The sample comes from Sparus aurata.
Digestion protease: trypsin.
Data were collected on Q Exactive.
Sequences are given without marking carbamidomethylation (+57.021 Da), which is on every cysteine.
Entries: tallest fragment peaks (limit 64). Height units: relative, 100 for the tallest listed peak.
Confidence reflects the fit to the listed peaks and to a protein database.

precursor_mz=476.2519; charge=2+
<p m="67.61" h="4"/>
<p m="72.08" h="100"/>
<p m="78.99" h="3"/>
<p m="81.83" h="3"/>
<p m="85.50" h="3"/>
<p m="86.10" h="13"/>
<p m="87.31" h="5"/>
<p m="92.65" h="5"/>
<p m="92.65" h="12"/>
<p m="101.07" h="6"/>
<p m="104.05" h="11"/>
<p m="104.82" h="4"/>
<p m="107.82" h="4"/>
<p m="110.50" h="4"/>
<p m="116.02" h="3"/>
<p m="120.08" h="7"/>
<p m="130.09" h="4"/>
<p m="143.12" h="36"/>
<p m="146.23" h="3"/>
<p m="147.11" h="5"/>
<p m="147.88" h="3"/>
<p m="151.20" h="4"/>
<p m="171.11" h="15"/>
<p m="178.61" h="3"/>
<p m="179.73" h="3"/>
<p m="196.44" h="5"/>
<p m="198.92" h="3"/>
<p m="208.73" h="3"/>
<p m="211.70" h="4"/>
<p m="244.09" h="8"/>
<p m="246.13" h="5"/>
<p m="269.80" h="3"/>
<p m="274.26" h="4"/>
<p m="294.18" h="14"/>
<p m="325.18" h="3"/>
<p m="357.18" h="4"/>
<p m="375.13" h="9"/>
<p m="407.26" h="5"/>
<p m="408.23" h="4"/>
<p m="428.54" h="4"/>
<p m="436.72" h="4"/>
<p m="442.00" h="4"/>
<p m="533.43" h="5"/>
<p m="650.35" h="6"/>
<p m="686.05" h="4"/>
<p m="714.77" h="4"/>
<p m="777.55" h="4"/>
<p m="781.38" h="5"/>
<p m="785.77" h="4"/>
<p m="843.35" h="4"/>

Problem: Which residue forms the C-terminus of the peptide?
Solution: Lysine, K.

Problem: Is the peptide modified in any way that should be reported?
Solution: Nope.

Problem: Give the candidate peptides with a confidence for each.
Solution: VAMDQLFK
ID confidence: firm, 99%
Competing matches: nothing close

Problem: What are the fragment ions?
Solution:
147.11	y1
294.18	y2
407.26	y3
650.35	y5
781.38	y6
171.11	b2
130.09	y1-NH3
143.12	a2
244.09	DQ internal
357.18	DQL internal
375.13	MDQ internal
72.08	Imm-V
86.10	Imm-L/I
101.07	Imm-Q
104.05	Imm-M
120.08	Imm-F

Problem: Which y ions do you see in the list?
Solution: y1, y2, y3, y5 and y6.

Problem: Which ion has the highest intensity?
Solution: Identity of m/z 72.08: Imm-V - the immonium ion of valine.

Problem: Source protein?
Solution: Peroxiredoxin-5 (PRDX5, G0T336), residues 51 to 58.

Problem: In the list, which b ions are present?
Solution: b2.